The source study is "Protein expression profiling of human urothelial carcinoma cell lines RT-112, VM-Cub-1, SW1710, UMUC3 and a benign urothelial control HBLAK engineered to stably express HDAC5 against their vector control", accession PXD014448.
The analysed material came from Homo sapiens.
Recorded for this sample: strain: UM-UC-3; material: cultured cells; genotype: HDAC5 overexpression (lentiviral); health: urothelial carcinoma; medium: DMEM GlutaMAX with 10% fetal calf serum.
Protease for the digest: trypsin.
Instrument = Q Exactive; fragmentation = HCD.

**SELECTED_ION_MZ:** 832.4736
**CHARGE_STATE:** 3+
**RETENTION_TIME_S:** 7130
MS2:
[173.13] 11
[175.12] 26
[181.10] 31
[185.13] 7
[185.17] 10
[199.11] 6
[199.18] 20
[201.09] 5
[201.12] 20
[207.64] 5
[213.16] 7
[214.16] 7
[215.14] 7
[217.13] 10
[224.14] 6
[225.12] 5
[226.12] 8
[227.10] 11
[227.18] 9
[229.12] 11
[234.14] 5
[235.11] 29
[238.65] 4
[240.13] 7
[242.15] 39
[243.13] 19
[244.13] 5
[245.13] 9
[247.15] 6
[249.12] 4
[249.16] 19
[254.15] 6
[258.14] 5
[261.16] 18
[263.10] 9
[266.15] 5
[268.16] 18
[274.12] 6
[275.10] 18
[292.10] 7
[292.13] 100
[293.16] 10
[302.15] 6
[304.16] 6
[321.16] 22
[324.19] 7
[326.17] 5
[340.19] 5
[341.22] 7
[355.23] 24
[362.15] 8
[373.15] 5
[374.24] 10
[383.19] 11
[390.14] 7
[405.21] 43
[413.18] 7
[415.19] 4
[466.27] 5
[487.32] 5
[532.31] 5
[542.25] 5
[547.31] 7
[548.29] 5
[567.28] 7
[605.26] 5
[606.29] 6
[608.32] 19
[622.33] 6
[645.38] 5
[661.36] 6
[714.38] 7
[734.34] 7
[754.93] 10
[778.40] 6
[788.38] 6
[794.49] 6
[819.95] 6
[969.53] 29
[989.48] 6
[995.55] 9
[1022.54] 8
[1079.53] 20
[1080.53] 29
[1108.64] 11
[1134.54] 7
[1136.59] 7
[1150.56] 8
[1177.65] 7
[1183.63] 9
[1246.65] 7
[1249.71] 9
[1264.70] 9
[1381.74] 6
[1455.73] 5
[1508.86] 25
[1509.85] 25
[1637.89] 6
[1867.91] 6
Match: YQLLQLVEPFGVISNH[Carbamidomethyl]LILNK
Est. probability: 75%
Measured neutral mass: 2494.399 Da
Annotated peaks: 244.13 (y2-17); 261.16 (y2); 274.12 (b2-18); 275.10 (b2-17); 292.13 (b2); 302.15 (int PFG); 326.17 (int VEP); 341.22 (int QLV); 355.23 (int QLL); 374.24 (y3); 405.21 (b3); 487.32 (y4); 754.93 (y13^2); 794.49 (y6); 969.53 (b8-18); 995.55 (y8); 1108.64 (y9); 1508.86 (y13); 1509.85 (y13 iso1); 1637.89 (y14)